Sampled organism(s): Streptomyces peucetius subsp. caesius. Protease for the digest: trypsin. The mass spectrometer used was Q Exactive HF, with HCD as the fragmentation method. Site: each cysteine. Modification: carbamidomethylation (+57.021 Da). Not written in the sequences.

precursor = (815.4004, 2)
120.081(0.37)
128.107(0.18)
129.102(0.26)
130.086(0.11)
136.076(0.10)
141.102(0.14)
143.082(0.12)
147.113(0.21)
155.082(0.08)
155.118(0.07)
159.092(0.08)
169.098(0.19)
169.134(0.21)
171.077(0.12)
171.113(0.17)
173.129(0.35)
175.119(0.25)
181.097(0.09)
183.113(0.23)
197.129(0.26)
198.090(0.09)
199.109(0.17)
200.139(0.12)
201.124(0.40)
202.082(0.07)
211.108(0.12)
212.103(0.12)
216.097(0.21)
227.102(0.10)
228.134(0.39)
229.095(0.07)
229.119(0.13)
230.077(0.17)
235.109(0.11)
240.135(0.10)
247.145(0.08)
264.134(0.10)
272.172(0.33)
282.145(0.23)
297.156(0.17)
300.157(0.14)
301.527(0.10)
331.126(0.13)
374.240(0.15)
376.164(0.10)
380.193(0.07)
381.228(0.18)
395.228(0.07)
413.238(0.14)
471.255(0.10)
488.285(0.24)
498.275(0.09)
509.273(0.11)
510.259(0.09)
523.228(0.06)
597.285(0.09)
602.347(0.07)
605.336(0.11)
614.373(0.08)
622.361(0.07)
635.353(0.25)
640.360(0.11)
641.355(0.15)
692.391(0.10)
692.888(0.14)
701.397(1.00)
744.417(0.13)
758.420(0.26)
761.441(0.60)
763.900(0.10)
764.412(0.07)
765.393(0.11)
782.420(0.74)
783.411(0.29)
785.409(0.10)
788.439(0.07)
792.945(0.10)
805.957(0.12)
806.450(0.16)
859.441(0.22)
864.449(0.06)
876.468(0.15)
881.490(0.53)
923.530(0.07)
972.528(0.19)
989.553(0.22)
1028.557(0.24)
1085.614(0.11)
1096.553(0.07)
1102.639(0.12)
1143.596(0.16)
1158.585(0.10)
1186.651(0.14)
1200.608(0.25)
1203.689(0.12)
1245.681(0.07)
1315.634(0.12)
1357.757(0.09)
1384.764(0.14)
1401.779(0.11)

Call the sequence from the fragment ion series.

The neutral mass of the precursor (m/z 815.4004, 2+) is 1628.786 Da.

Take water plus a proton (19.018) as the start and read the y series from the C-terminus:
y1 147.113: +128.095 = K
y3 374.240: +227.127 = a mass that would fit A + R, or L/I + N, or Q + V
y4 488.285: +114.045 = N
y5 635.353: +147.068 = F
y6 782.420: +147.067 = F
y7 881.490: +99.070 = V
y8 1028.557: +147.067 = F
y9 1143.596: +115.039 = possibly D
y10 1200.608: +57.012 = G
y11 1315.634: +115.026 = D
Step from the final y ion to the whole peptide (MH+): 314.16 = a mass that would fit K + W

The steps fix [gap 314.16]DG[gap 115.039]FVFFN[gap 227.127]K, where a mass stands for residues that they leave open.

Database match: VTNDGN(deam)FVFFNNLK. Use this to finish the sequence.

VTN weighs 314.159, for the gap of 314.16.
N(deam) weighs 115.027, for the gap of 115.039.
NL weighs 227.127, for the gap of 227.127.
Total: 1628.783 Da calculated, 1628.786 Da from the precursor.

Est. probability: 98%
Peak assignments: 782.420 = y6; 881.490 = y7; 201.124 = b2; 120.081 = immonium F; 173.129 = a2; 129.102 = y1-H2O; 1200.608 = y10; 635.353 = y5; 488.285 = y4; 1028.557 = y8; 183.113 = b2-H2O; 147.113 = y1; 297.156 = b3-H2O; 1143.596 = y9; 374.240 = y3; 331.126 = internal-TND; 1315.634 = y11; 130.086 = y1-NH3; 765.393 = y6-NH3; 376.164 = internal-FNN; 471.255 = y4-NH3; 523.228 = internal-FFNN